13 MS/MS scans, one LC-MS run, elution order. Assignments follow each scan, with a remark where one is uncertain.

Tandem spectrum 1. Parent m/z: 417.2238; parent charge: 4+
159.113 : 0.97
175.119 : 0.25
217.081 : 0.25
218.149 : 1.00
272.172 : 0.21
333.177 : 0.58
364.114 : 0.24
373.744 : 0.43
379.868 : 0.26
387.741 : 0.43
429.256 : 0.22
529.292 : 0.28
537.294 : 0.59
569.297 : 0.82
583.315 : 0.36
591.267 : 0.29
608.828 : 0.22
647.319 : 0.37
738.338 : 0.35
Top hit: AKRPAIHTM[Oxidation]DPVDAK
Chance of being right: 80%
Observed mass: 1664.866 Da
Matched peaks:
- y2, 218.149
- y3, 333.177
- y5, 529.292
- b7²⁺, 387.741
- b10²⁺, 569.297
- b10³⁺, 379.868
- y12-NH3²⁺, 647.319
- b8-H2O²⁺, 429.256
- b11-H2O²⁺, 608.828
- TM[Oxidation]D internal, 364.114

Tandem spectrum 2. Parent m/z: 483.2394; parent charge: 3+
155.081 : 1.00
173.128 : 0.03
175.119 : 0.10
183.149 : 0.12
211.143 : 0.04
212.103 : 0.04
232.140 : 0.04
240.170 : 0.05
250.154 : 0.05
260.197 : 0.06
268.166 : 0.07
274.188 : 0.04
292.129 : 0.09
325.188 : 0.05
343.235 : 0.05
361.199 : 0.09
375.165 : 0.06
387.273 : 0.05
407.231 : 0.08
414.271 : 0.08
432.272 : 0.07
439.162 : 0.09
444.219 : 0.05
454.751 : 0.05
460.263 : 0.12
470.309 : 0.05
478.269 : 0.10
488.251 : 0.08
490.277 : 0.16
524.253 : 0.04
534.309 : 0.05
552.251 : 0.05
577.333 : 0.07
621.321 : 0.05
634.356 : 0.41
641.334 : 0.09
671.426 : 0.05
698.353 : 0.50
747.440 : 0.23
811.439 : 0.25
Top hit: KGMAMTAVVDPDGR
Chance of being right: 40%
Observed mass: 1446.696 Da
Matched peaks:
- y1, 175.119
- y2, 232.140
- y4, 444.219
Probable second peptide in the scan: GPLGYAM[Oxidation]IK (2+), giving b2 155.081, y2 260.197, b3 268.166, b4 325.188, y3 407.231, y4 478.269, b5 488.251, y5 641.334, y6 698.353, y7 811.439

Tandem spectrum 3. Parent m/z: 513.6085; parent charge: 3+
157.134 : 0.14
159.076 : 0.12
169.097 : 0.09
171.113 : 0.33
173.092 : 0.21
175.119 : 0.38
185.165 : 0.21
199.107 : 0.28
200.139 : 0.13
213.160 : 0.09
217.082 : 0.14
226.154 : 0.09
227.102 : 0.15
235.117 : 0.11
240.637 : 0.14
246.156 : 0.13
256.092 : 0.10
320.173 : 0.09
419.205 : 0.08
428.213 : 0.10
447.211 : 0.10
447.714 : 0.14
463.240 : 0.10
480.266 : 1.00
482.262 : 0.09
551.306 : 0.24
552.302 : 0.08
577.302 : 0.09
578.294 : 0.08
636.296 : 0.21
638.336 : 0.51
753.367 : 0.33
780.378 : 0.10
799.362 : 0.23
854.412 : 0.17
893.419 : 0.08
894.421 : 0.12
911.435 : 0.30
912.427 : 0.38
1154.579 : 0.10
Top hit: unassigned
Observed mass: 1537.804 Da

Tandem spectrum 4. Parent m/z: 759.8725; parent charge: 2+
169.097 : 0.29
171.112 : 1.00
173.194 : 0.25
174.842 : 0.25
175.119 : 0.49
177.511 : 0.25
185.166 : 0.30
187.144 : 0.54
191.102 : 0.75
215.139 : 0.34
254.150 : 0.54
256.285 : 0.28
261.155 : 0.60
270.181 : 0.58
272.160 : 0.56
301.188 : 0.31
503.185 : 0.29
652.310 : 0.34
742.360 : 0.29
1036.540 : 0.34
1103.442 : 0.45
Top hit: unidentified
Observed mass: 1517.730 Da

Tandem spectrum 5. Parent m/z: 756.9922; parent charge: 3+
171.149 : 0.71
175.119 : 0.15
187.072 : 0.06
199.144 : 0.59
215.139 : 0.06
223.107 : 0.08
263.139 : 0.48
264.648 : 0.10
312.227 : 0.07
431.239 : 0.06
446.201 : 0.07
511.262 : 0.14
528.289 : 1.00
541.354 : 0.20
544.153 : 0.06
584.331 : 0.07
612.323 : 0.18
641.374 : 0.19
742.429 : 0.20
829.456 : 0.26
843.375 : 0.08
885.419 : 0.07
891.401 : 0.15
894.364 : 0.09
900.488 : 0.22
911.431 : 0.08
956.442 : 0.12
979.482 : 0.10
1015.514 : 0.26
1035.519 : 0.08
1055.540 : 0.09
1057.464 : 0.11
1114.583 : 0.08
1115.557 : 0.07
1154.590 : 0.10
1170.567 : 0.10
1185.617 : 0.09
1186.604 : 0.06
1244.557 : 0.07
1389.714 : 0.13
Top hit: unknown
Observed mass: 2267.955 Da
Seems to contain ions of: VVITSQNHGFAVDASTLPANAR (3+), giving y1 175.119, b2 199.144, b3 312.227, y4 431.239, y5 528.289, y6 641.374, y8 829.456, y9 900.488, y10 1015.514, y11 1114.583, b11 1154.590, y12 1185.617, y14 1389.714

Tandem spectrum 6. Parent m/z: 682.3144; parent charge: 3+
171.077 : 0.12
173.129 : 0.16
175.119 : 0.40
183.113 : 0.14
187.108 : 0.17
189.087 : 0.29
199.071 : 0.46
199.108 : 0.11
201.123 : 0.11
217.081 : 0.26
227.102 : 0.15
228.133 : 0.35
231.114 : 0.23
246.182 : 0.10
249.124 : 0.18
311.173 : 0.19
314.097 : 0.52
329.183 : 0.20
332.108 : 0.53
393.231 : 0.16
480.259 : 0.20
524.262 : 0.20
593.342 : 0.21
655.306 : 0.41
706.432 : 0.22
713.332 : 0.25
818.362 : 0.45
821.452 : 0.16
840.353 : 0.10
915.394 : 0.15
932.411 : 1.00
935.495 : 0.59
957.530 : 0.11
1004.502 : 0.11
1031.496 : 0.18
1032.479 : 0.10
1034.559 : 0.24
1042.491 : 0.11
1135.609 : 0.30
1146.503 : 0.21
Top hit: LVMTEQGAFLDGYDDAGSR
Chance of being right: 30%
Observed mass: 2043.921 Da
Matched peaks:
- y1, 175.119
- y8, 840.353
Probable second peptide in the scan: INTVNDLIAYAR (2+), giving b2 228.133, b3 329.183, y4 480.259, y5 593.342, y7 821.452, y8 935.495, y9 1034.559, y10 1135.609

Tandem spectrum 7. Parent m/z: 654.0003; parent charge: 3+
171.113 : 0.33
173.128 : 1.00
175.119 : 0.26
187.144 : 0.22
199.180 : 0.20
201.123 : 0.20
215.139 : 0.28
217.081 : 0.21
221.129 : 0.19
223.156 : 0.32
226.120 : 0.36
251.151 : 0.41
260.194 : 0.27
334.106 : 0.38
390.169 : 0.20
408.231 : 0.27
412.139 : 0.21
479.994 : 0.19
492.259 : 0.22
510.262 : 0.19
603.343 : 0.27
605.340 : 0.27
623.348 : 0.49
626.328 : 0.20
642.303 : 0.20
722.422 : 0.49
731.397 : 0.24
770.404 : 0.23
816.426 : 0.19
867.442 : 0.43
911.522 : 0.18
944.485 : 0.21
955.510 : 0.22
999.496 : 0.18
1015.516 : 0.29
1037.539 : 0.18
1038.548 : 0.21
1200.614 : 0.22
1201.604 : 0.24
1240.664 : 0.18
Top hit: no peptide assigned
Observed mass: 1958.979 Da

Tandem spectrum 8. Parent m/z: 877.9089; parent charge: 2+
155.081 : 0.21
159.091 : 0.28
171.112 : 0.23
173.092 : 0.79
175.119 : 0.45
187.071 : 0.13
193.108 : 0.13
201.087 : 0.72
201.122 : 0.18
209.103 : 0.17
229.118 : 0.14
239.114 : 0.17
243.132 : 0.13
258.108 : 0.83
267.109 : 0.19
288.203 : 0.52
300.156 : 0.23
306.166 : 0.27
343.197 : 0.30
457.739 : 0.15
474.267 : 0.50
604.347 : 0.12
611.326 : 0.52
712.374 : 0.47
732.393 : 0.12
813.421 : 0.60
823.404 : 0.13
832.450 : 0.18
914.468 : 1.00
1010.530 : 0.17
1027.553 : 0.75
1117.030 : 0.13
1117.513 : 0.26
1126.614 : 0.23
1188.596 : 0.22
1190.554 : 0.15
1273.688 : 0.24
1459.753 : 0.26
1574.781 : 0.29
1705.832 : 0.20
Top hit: none found
Observed mass: 1753.803 Da
Seems to contain ions of: AEGIEVLEHTQASQVAHMDGEFVLTTTHGELR (4+), giving y1 175.119, b2 201.087, b3 258.108, y2 288.203, y4 474.267, y5 611.326, y6 712.374, y7 813.421, y8 914.468, y9 1027.553, y10 1126.614, y11 1273.688, y13 1459.753, y14 1574.781, y15 1705.832

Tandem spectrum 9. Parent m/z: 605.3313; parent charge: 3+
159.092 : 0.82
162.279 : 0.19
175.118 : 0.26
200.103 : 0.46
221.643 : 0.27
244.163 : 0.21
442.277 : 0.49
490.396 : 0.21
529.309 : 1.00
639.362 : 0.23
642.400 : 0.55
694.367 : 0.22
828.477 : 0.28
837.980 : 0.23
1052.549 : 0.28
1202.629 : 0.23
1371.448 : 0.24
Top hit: ASAGLIVSEGTWISPLGR
Chance of being right: 90%
Mods: none
Formula: C81H132N22O25
Theoretical neutral mass: 1812.9734 Da
Species: Cupriavidus metallidurans
Observed mass: 1812.972 Da
Matched peaks:
- y1, 175.118
- y4, 442.277
- y4²⁺, 221.643
- y5, 529.309
- y6, 642.400
- y7, 828.477
- y11, 1202.629
- Imm-W, 159.092

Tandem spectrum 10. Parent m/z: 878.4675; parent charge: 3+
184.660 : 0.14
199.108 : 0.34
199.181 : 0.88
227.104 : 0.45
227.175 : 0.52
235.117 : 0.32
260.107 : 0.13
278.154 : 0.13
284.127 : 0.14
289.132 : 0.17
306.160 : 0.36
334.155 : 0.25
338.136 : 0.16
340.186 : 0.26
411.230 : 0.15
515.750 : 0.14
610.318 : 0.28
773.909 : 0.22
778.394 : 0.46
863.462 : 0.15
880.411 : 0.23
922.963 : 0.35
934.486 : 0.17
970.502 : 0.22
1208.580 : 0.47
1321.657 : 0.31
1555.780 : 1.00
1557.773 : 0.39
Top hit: LLEPELAAGAIPHLTEDDFLALER
Chance of being right: 90%
Mods: none
Formula: C119H189N29O38
Theoretical neutral mass: 2632.3748 Da
Species: Cupriavidus metallidurans
Observed mass: 2632.381 Da
Matched peaks:
- y7, 863.462
- y10, 1208.580
- y11, 1321.657
- y13, 1555.780
- y13²⁺, 778.394
- y17²⁺, 934.486
- b2, 227.175
- a2, 199.181
- EP-CO internal, 199.108
- EP internal, 227.104
- PH internal, 235.117
- LEP internal, 340.186

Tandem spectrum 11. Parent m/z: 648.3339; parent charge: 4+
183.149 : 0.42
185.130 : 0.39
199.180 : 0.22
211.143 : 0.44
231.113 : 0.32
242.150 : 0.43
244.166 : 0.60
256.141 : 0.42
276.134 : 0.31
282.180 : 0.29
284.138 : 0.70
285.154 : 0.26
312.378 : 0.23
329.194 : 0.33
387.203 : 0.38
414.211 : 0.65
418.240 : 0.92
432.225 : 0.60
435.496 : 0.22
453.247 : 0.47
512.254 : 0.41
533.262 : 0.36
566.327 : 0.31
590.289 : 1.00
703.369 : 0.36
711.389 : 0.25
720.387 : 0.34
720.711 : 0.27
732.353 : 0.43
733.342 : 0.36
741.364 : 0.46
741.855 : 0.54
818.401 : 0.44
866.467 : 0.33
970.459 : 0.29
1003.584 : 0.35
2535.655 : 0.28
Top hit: not identified
Observed mass: 2589.306 Da

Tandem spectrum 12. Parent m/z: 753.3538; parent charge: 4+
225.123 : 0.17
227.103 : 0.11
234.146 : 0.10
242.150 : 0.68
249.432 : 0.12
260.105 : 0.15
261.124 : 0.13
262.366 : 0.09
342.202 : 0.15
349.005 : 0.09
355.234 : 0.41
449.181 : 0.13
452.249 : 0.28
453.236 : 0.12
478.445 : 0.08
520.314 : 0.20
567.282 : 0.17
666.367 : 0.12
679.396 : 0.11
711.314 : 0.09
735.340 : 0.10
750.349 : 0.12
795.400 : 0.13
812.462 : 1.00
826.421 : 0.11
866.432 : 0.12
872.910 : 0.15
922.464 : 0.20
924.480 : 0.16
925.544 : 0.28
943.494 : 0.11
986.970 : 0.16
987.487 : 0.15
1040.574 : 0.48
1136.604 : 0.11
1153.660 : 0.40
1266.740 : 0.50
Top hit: unidentified
Observed mass: 3009.386 Da

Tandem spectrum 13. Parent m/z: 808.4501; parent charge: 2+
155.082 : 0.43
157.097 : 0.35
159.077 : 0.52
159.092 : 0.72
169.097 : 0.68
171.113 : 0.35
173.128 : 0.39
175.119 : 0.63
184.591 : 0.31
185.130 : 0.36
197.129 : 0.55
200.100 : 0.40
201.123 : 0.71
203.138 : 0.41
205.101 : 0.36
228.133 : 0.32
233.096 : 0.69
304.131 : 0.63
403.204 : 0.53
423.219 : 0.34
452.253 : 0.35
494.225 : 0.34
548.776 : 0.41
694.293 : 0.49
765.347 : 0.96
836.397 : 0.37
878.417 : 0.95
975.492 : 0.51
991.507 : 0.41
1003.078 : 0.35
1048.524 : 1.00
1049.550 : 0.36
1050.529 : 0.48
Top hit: no peptide assigned
Observed mass: 1614.886 Da
Seems to contain ions of: TMAVIGYGNIGAQVGILAEAMGMR (3+), giving y1 175.119, b2 233.096, b3 304.131, b4 403.204, y4 494.225, y8 878.417, y9 991.507, y10 1048.524

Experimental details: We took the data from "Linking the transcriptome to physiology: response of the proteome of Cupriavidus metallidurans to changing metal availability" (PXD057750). Species sampled: Cupriavidus metallidurans CH34. Experimental condition: medium: Tris-buffered mineral salt medium with sodium gluconate. The digesting enzyme was trypsin. For these measurements the instrument was Orbitrap Exploris 480 and fragmentation was done by HCD.